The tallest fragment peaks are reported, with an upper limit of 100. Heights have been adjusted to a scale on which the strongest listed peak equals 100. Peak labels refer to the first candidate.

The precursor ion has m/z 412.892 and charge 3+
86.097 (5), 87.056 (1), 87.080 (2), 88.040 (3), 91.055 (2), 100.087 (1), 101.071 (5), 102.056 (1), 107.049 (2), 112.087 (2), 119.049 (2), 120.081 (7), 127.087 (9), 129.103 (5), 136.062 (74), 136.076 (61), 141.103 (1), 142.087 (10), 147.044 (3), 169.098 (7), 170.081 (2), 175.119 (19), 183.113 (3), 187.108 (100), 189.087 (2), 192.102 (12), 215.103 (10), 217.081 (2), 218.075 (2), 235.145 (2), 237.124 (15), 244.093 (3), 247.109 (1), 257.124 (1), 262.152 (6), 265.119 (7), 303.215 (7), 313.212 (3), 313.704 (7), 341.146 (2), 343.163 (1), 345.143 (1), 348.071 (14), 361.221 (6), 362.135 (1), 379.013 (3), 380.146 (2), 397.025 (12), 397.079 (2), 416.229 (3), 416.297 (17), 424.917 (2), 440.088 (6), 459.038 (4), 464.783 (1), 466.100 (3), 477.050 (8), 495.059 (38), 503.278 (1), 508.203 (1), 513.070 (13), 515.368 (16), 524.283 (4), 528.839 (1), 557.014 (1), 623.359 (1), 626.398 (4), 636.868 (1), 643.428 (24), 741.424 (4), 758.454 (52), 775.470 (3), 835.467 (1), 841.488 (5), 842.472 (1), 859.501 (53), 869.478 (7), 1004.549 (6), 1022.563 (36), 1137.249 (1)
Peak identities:
- 175.119: y1 +R
- 303.215: y2 +K
- 416.297: y3 +I
- 515.368: y4 +V
- 643.428: y5 +Q
- 758.454: y6 +D
- 859.501: y7 +T
- 1022.563: y8 +Y
- 215.103: b2 +DV
- 626.398: y5-NH3
- 313.704: y5-NH3++
- 741.424: y6-NH3
- 841.488: y7-H2O
- 842.472: y7-NH3
- 1004.549: y8-H2O
- 503.278: y8-NH3++
- 88.040: a1
- 187.108: a2
- 189.087: int TD-CO
- 217.081: int TD
- 237.124: int YT-CO
- 244.093: int DQ
- 247.109: int YT-H2O
- 265.119: int YT
- 343.163: int DQV
- 345.143: int TDQ
- 362.135: int YTD-H2O
- 380.146: int YTD
- 508.203: int YTDQ
- 86.097: imm L/I
- 101.071: imm Q
- 112.087: imm R-NH3
- 136.076: imm Y
Proposed sequence: DVYTDQVIKR (confidence 0.99)
Elemental formula: C54H89N15O18
Calculated monoisotopic mass: 1235.6510 Da
Share of listed intensity explained: 62%
Backbone bonds with an ion: 8 of 9
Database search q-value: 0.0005
Protein match: Integrator complex subunit 8 (INTS8, Q75QN2)

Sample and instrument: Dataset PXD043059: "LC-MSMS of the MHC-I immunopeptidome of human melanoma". The sample is from Homo sapiens. Sample conditions: extract: MHC class I immunoprecipitated peptides. Undigested sample; no protease applied. The instrument was orbitrap.